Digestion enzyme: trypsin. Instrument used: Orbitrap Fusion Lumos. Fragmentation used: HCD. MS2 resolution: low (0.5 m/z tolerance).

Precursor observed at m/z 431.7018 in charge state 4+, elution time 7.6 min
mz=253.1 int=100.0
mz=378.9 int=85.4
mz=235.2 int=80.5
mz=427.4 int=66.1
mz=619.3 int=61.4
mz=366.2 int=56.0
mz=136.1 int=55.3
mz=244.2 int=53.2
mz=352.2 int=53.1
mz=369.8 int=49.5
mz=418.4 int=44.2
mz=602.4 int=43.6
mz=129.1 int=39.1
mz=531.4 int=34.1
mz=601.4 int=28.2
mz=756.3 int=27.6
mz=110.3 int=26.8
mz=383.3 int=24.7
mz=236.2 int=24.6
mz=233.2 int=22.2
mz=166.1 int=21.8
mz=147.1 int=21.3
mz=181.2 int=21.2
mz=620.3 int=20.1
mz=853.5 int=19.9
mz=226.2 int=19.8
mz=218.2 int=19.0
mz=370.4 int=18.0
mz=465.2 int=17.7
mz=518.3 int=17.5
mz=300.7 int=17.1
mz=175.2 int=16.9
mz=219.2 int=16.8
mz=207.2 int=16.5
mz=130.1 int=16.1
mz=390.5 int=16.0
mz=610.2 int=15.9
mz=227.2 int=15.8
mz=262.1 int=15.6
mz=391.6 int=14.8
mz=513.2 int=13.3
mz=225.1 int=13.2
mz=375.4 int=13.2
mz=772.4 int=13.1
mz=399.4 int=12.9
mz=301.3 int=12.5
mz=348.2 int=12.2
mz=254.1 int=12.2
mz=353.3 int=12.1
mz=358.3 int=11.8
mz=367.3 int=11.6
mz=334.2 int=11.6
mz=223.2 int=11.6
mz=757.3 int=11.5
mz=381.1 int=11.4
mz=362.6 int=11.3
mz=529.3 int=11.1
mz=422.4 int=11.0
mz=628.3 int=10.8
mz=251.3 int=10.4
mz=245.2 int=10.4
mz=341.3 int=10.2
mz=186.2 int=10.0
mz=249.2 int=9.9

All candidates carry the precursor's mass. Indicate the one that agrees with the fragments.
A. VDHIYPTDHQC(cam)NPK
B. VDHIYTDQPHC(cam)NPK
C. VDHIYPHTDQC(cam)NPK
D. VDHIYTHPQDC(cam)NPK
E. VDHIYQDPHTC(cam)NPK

Answer: E
How many b and y ions match? 11 for A, 12 for B, 11 for C, 10 for D and 15 for E.

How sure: 99%
Interpreted peaks: b(6) 2+ or y(6) 2+ (378.9) | y(5) (619.3) | y(9) 3+ (366.2) | immonium Y (136.1) | y(2) (244.2) | b(3) (352.2) | y(1)-H2O (129.1) | y(6) or b(6) (756.3) | immonium H (110.3) | b(4) 2+ (233.2) | y(1) (147.1) | y(5) isotope (620.3) | y(7) (853.5) | y(2)-H2O (226.2) | b(4) (465.2) | y(4) (518.3) | b(3) isotope (353.3) | y(3) (358.3) | b(3)-H2O (334.2) | b(5) (628.3) | y(3)-NH3 (341.3)